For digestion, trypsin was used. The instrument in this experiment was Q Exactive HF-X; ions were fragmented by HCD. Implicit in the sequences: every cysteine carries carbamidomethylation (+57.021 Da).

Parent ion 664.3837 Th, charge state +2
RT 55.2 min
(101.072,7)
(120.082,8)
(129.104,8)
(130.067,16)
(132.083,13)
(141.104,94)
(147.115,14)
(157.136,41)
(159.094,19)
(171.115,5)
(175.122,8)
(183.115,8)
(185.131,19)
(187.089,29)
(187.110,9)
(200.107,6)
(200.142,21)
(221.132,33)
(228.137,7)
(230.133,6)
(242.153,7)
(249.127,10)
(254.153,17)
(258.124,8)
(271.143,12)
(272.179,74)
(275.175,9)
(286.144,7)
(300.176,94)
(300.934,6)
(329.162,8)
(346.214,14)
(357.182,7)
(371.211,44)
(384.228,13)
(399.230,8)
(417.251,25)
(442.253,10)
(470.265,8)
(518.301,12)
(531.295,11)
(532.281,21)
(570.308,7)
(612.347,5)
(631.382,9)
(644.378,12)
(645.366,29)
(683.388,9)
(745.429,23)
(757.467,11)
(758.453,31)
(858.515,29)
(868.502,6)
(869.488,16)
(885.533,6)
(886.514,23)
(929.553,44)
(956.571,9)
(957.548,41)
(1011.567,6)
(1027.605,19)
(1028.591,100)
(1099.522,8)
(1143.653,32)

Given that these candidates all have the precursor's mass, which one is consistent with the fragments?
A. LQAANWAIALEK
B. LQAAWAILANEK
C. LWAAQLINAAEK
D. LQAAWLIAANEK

Candidate C: LWAAQLINAAEK. Matched b and y ions per candidate: 3 for A, 5 for B, 12 for C and 8 for D.

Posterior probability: 99%
Annotation:
  101.072 Q immonium
  129.104 y1-H2O
  147.115 y1
  159.094 W immonium
  200.107 int. AQ
  200.142 int. IN-CO
  228.137 int. IN
  242.153 int. QL
  271.143 int. AAQ
  272.179 a2
  300.176 b2
  371.211 b3
  384.228 int. AAQL
  442.253 b4
  532.281 y5
  570.308 b5
  645.366 y6
  683.388 b6
  758.453 y7
  868.502 y8-H2O
  869.488 y8-NH3
  886.514 y8
  957.548 y9
  1011.567 y10-NH3
  1028.591 y10